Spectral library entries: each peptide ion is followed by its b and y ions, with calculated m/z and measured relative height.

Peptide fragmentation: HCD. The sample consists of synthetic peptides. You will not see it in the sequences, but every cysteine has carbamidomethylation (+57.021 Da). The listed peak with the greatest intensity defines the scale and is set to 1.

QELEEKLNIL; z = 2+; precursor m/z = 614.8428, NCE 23
peak 132.10 0.53 y1
peak 245.19 0.29 y2
peak 258.11 0.65 b2
peak 359.23 1.00 y3
peak 371.19 0.53 b3
peak 472.31 0.88 y4
peak 492.75 0.41 b8++
peak 549.30 0.82 b9++
peak 600.41 0.29 y5
peak 729.45 0.35 y6
peak 858.49 0.65 y7
peak 870.46 0.24 b7
peak 971.58 0.82 y8
peak 984.50 0.35 b8

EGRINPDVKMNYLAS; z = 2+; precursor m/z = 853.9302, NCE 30
peak 177.09 0.02 y2
peak 343.17 0.10 b3
peak 391.69 0.02 b7++
peak 456.26 0.10 b4
peak 570.30 0.60 b5
peak 570.80 0.13 b10++
peak 627.82 0.25 b11++
peak 667.35 0.06 b6
peak 709.35 0.25 b12++
peak 765.89 0.27 b13++
peak 782.38 0.94 b7
peak 789.41 0.06 y14++
peak 801.41 0.29 b14++
peak 826.41 0.12 y7
peak 881.45 1.00 b8
peak 925.48 0.12 y8
peak 1009.54 0.35 b9
peak 1137.56 0.04 y10
peak 1140.58 0.13 b10
peak 1254.63 0.10 b11
peak 1417.69 0.04 b12

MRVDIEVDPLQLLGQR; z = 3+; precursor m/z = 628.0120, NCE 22
peak 175.12 0.05 y1
peak 237.15 0.01 y4++
peak 288.15 0.01 b2
peak 293.69 0.02 y5++
peak 303.18 0.05 y2
peak 357.72 0.10 y6++
peak 360.20 0.70 y3
peak 372.69 0.05 b6++
peak 422.22 0.08 b7++
peak 462.78 1.00 y8++
peak 473.28 0.50 y4
peak 479.74 0.27 b8++
peak 502.24 0.03 b4
peak 520.30 0.20 y9++
peak 528.26 0.49 b9++
peak 569.83 0.03 y10++
peak 584.81 0.11 b10++
peak 586.37 0.51 y5
peak 615.33 0.10 b5
peak 648.83 0.38 b11++
peak 705.38 0.42 b12++
peak 714.43 0.62 y6
peak 744.37 0.33 b6
peak 748.41 0.01 y13++
peak 761.92 0.11 b13++
peak 790.43 0.02 b14++
peak 827.51 0.08 y7
peak 843.44 0.20 b7
peak 854.46 0.01 b15++
peak 924.56 0.30 y8
peak 958.47 0.71 b8
peak 1039.59 0.10 y9
peak 1055.52 0.02 b9
peak 1138.66 0.01 y10
peak 1168.60 0.12 b10
peak 1296.66 0.04 b11

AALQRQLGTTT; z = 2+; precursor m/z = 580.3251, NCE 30
peak 120.07 0.33 y1
peak 143.08 0.24 b2
peak 221.11 1.00 y2
peak 256.17 0.16 b3
peak 322.16 0.07 y3
peak 334.70 0.07 b6++
peak 379.18 0.05 y4
peak 384.22 0.03 b4
peak 391.24 0.10 b7++
peak 419.75 0.08 b8++
peak 452.75 0.04 y8++
peak 470.27 0.14 b9++
peak 492.27 0.06 y5
peak 509.29 0.10 y9++
peak 520.80 0.10 b10++
peak 540.33 0.22 b5
peak 620.33 0.03 y6
peak 668.38 0.35 b6
peak 776.43 0.29 y7
peak 781.47 0.99 b7
peak 838.49 0.68 b8
peak 904.48 0.40 y8
peak 939.54 0.86 b9
peak 1017.57 0.20 y9
peak 1040.58 0.15 b10
peak 1088.61 0.02 y10

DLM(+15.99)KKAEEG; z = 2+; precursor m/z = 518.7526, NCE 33
peak 205.08 0.14 y2
peak 229.12 0.42 b2
peak 334.12 0.04 y3
peak 352.19 0.02 b6++
peak 376.15 0.21 b3
peak 404.70 0.84 y7++
peak 416.72 0.13 b7++
peak 461.24 1.00 y8++
peak 481.24 0.30 b8++
peak 504.25 0.04 b4
peak 533.26 0.26 y5
peak 632.34 0.06 b5
peak 661.35 0.34 y6
peak 703.38 0.09 b6
peak 808.39 0.31 y7
peak 832.42 0.14 b7
peak 921.47 0.03 y8

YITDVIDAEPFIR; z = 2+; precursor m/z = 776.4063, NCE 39
peak 175.12 0.32 y1
peak 277.15 0.36 b2
peak 288.20 0.06 y2
peak 378.20 0.06 b3
peak 435.27 0.02 y3
peak 493.23 0.10 b4
peak 532.32 1.00 y4
peak 592.30 0.02 b5
peak 661.37 0.08 y5
peak 732.40 0.90 y6
peak 847.43 0.54 y7
peak 960.51 0.50 y8
peak 1059.58 0.23 y9
peak 1174.61 0.15 y10
peak 1275.66 0.36 y11
peak 1388.74 0.02 y12

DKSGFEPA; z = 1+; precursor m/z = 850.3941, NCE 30
peak 187.11 0.48 y2
peak 244.13 0.17 b2
peak 316.15 0.04 y3
peak 331.16 0.10 b3
peak 388.18 0.08 b4
peak 520.24 0.02 y5
peak 535.25 0.24 b5
peak 607.27 0.03 y6
peak 664.29 1.00 b6
peak 735.37 0.06 y7
peak 761.35 0.05 b7

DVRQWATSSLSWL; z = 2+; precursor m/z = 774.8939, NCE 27
peak 132.10 0.05 y1
peak 215.10 0.02 b2
peak 318.18 0.90 y2
peak 371.20 0.09 b3
peak 405.21 0.27 y3
peak 429.22 0.06 b7++
peak 472.73 0.02 b8++
peak 499.26 0.09 b4
peak 516.25 0.13 b9++
peak 518.30 0.04 y4
peak 572.79 0.07 b10++
peak 605.33 0.03 y5
peak 616.31 0.30 b11++
peak 685.34 0.19 b5
peak 692.36 0.04 y6
peak 709.35 0.05 b12++
peak 756.38 0.37 b6
peak 793.41 0.05 y7
peak 857.43 0.26 b7
peak 864.45 0.03 y8
peak 944.46 0.19 b8
peak 1031.49 0.21 b9
peak 1144.57 0.62 b10
peak 1231.61 1.00 b11

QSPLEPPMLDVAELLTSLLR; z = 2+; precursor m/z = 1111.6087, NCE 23
peak 175.12 0.05 y1
peak 288.20 0.05 y2
peak 401.29 0.04 y3
peak 426.23 0.04 b4
peak 488.32 0.06 y4
peak 555.28 0.64 b5
peak 589.37 0.10 y5
peak 652.33 0.02 b6
peak 702.45 0.08 y6
peak 815.53 0.06 y7
peak 834.47 1.00 y15++
peak 898.99 0.03 y16++
peak 944.58 0.04 y8
peak 1004.06 0.65 y18++
peak 1015.61 0.06 y9
peak 1047.58 0.04 y19++
peak 1114.68 0.02 y10
peak 1229.71 0.05 y11
peak 1342.79 0.03 y12
peak 1520.77 0.02 b14
peak 1570.89 0.02 y14
peak 1667.94 0.37 y15

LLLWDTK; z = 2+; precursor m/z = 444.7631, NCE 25
peak 227.18 0.38 b2
peak 248.16 0.14 y2
peak 331.68 0.04 y5++
peak 340.26 0.03 b3
peak 363.19 0.05 y3
peak 388.22 0.02 y6++
peak 549.27 0.21 y4
peak 641.37 0.01 b5
peak 662.35 1.00 y5
peak 775.43 0.22 y6

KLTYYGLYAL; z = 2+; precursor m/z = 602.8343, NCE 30
peak 132.10 0.55 y1
peak 203.14 0.60 y2
peak 242.19 0.03 b2
peak 343.23 0.04 b3
peak 366.20 0.07 y3
peak 420.24 0.03 b7++
peak 506.30 0.04 b4
peak 669.36 0.06 b5
peak 726.38 0.20 b6
peak 839.47 1.00 b7
peak 1002.53 0.60 b8
peak 1073.57 0.28 b9